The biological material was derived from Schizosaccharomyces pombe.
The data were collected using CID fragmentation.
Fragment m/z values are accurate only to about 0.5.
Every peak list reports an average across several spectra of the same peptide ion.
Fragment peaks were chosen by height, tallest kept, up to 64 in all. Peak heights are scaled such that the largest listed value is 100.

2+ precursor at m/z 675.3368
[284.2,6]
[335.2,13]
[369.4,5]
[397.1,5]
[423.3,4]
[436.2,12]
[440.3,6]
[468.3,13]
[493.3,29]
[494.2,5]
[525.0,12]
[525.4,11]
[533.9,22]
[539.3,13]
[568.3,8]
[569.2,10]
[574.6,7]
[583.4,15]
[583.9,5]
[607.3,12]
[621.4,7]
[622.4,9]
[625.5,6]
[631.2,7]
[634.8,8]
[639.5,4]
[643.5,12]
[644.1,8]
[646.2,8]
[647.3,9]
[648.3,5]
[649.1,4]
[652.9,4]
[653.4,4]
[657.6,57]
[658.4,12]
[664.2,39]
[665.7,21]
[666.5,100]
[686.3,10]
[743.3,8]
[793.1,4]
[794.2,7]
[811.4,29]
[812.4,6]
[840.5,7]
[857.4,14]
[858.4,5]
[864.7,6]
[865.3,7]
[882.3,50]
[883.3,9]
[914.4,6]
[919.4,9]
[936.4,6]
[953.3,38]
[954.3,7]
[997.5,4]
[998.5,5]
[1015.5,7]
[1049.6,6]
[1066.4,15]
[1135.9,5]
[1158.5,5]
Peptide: ALVLAAM(ox)GNGTC(cam)R
Estimated probability: 99%
PTMs: oxidation on M7 and carbamidomethylation on C12 | Molecular formula: C54H96N18O18S2 | Theoretical neutral mass: 1348.6591 Da | Bonds covered: 10 of 12 | Protein: Pentafunctional AROM polypeptide (aro1, Q9P7R0)
Ions assigned:
m/z 284.2: b3
m/z 335.2: y2
m/z 436.2: y3
m/z 440.3: a5
m/z 468.3: b5
m/z 493.3: y4
m/z 494.2: y4 isotope
m/z 533.9: y10(2+)
m/z 539.3: b6
m/z 583.4: y11(2+)
m/z 607.3: y5
m/z 646.2: y6-18
m/z 647.3: y6-17
m/z 664.2: y6
m/z 666.5: p-18(2+)
m/z 686.3: b7
m/z 743.3: b8
m/z 794.2: y7-17
m/z 811.4: y7
m/z 812.4: y7 isotope
m/z 840.5: b9-17
m/z 857.4: b9
m/z 858.4: b9 isotope
m/z 865.3: y8-17
m/z 882.3: y8
m/z 883.3: y8 isotope
m/z 914.4: b10
m/z 936.4: y9-17
m/z 953.3: y9
m/z 954.3: y9 isotope
m/z 997.5: b11-18
m/z 998.5: b11-17
m/z 1015.5: b11
m/z 1066.4: y10
m/z 1158.5: b12-17